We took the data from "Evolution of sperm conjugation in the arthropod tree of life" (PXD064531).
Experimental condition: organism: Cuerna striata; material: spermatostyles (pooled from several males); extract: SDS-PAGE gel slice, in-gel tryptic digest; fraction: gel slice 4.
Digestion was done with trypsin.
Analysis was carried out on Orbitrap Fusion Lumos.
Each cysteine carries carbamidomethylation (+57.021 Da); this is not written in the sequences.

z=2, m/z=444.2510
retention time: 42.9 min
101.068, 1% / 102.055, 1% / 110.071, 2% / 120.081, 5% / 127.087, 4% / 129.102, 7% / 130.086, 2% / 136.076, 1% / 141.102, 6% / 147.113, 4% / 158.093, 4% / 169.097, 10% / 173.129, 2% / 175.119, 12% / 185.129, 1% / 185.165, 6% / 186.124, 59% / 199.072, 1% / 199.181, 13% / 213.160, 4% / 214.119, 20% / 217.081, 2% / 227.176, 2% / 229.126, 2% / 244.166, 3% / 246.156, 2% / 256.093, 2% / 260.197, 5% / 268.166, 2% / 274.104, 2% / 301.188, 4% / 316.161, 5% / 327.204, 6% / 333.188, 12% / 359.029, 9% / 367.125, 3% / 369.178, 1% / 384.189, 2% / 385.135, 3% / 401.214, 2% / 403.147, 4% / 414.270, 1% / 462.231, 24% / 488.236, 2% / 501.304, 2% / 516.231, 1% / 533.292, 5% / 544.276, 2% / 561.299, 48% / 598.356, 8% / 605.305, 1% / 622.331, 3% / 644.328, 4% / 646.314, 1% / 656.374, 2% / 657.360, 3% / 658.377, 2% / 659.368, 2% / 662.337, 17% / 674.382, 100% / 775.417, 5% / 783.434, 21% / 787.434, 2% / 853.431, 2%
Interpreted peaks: 175.119 y(1), 246.156 y(2), 333.188 y(3), 462.231 y(4), 561.299 y(5), 674.382 y(6), 214.119 b(2), 327.204 b(3), 158.093 y(1)-NH3, 229.126 y(2)-NH3, 316.161 y(3)-NH3, 544.276 y(5)-NH3, 656.374 y(6)-H2O, 657.360 y(6)-NH3, 186.124 a(2), 185.165 int VL-CO, 199.072 int ES-H2O, 213.160 int VL, 217.081 int ES, 102.055 immonium E
Call: NVLVESAR
Match probability: 99%
Chemical formula: C37H66N12O13
Calculated mass: 886.4872 Da
Mass error: +0.2 ppm
Share of listed intensity explained: 64%
Cleavages seen: 6 of 7
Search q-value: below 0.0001
Protein match: Uncharacterized protein (g.25157, A0A1B6EMT4)
Order taken from the database: N1-V2
Probable second peptide in the scan: KGSQFGQPSIGPK (3+), giving 147.113 y(1), 244.166 y(2), 301.188 y(3), 401.214 b(4), 414.270 y(4), 501.304 y(5), 598.356 y(6), 605.305 b(6), 783.434 y(8)